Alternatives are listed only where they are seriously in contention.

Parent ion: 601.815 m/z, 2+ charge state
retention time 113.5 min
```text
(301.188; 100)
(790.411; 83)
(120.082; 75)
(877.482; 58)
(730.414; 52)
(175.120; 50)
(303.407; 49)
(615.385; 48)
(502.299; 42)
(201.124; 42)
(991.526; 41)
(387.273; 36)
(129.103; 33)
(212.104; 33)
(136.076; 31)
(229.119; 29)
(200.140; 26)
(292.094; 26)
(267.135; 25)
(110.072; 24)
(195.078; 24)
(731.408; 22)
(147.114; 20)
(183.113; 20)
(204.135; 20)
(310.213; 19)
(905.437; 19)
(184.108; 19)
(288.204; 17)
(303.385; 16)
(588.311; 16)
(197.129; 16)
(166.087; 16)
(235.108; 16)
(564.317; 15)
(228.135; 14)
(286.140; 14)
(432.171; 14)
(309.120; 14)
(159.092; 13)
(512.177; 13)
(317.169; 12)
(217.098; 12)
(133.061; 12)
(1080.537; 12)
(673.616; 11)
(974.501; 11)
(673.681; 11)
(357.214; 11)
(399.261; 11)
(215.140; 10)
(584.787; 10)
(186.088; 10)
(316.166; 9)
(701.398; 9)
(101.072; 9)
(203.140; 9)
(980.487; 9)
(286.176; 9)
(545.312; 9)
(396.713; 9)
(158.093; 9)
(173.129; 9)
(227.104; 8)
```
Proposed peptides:
1) NPNFDLDVLR | secure
Mods: none | Molecular formula: C53H83N15O17 | Monoisotopic mass: 1201.6091 Da | Share of listed intensity explained: 35% | Protein: Large ribosomal subunit protein uL29m (mRpL47, Q8T3V6) | Position in protein: 235-244 | Taxon: Drosophila melanogaster | Observed mass: 1201.615 Da | Stretches of unproven order: N1-P2
Ions assigned:
```text
(301.188; 100) <?>
(790.411; 83) <?>
(120.082; 75) <imm(F)>
(877.482; 58) <y7>
(730.414; 52) <y6>
(175.120; 50) <y1>
(303.407; 49) <?>
(615.385; 48) <y5>
(502.299; 42) <y4>
(201.124; 42) <?>
(991.526; 41) <y8>
(387.273; 36) <y3>
(129.103; 33) <?>
(212.104; 33) <b2>
(136.076; 31) <?>
(229.119; 29) <?>
(200.140; 26) <?>
(292.094; 26) <?>
(267.135; 25) <?>
(110.072; 24) <?>
(195.078; 24) <b2-NH3>
(731.408; 22) <?>
(147.114; 20) <?>
(183.113; 20) <?>
(204.135; 20) <?>
(310.213; 19) <?>
(905.437; 19) <?>
(184.108; 19) <a2>
(288.204; 17) <y2>
(303.385; 16) <?>
(588.311; 16) <?>
(197.129; 16) <?>
(166.087; 16) <?>
(235.108; 16) <?>
(564.317; 15) <?>
(228.135; 14) <?>
(286.140; 14) <?>
(432.171; 14) <?>
(309.120; 14) <b3-NH3>
(159.092; 13) <?>
(512.177; 13) <?>
(317.169; 12) <?>
(217.098; 12) <?>
(133.061; 12) <?>
(1080.537; 12) <?>
(673.616; 11) <?>
(974.501; 11) <y8-NH3>
(673.681; 11) <?>
(357.214; 11) <?>
(399.261; 11) <?>
(215.140; 10) <?>
(584.787; 10) <?>
(186.088; 10) <?>
(316.166; 9) <?>
(701.398; 9) <?>
(101.072; 9) <?>
(203.140; 9) <?>
(980.487; 9) <?>
(286.176; 9) <?>
(545.312; 9) <?>
(396.713; 9) <?>
(158.093; 9) <y1-NH3>
(173.129; 9) <?>
(227.104; 8) <?>
```

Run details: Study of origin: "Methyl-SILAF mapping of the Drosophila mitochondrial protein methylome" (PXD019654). Sample organism: Drosophila melanogaster. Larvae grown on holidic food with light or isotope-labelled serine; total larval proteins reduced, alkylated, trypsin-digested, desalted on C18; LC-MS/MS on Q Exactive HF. Digestion: trypsin. Method used for fragmentation: HCD.